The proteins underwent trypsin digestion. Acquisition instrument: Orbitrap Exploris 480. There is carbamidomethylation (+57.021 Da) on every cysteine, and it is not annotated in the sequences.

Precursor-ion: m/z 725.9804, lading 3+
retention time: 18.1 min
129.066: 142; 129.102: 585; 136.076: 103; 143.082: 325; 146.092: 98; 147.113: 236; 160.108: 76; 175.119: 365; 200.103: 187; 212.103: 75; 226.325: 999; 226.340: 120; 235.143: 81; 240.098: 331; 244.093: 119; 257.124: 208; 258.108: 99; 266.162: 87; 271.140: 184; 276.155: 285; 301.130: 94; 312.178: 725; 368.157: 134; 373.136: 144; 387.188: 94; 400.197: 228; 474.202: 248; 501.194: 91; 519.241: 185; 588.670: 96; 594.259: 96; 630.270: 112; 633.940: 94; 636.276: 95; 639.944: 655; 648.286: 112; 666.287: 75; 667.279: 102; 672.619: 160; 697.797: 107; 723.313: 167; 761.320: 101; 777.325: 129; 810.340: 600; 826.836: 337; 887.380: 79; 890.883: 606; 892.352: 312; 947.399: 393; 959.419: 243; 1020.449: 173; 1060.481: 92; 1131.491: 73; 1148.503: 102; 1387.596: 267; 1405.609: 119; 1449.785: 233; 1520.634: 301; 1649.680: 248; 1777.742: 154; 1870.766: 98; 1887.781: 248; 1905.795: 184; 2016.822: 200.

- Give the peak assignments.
  y1 (147.11), y2 (276.16), y4 (519.24), y5 (648.29), y6 (777.33), y7 (892.35), y8 (1020.45), y9 (1148.50), y11 (1405.61), y12 (1520.63), y13 (1649.68), y14 (1777.74), y15 (1905.80), b2 (143.08), b3 (271.14), y1-H2O (129.10), y3-H2O (387.19), y5-H2O (630.27), y11-H2O (1387.60), y15-H2O (1887.78), y16-NH3 (2016.82), internal QED (373.14), internal QQED (501.19)

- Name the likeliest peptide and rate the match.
  #1 AAQQQEDQEQKDEENEEK (confidence 99%)

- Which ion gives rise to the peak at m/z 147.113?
  It is y1 at m/z 147.113: the last residue (K), charge 1+.

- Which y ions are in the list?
  y1, y2, y4, y5, y6, y7, y8, y9, y11, y12, y13, y14 and y15.

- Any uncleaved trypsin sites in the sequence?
  Yes, 1; the enzyme did not cut after K11.